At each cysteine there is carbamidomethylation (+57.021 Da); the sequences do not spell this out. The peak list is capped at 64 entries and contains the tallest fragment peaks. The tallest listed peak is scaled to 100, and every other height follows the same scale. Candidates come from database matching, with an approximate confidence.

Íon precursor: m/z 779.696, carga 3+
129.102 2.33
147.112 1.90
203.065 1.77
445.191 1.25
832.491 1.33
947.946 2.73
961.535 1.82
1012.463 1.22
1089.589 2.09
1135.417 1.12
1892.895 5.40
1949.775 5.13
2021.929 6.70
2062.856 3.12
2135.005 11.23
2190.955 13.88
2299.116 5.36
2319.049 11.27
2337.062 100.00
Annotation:
m/z 129.102: y_1-H2O
m/z 147.112: y_1
m/z 203.065: b_2
m/z 445.191: b_4
m/z 832.491: y_7
m/z 961.535: y_8
m/z 1089.589: y_9
m/z 1892.895: y_15
m/z 1949.775: b_16
m/z 2021.929: y_16
m/z 2062.856: b_17
m/z 2135.005: y_17
m/z 2190.955: b_18
m/z 2337.062: prec
Proposed sequence: SDLEMQYETLQEELMALKK plus a potassium ion in place of a proton (+37.956 Da), site not determined
P(correct): 0.90
From protein: Keratin, type I cytoskeletal 9 (KRT9, P35527); Residues: 272-290; Protein's organism: Homo sapiens

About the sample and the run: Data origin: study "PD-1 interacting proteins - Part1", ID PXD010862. The biological material was derived from Mus musculus. The sample: material: CD4+ effector T cells; extract: Strep-Tactin affinity purification of PD-1 complexes. Protease: trypsin. Measured on Orbitrap Fusion Lumos. Charge deconvolution was applied to those fragments whose charge was readable.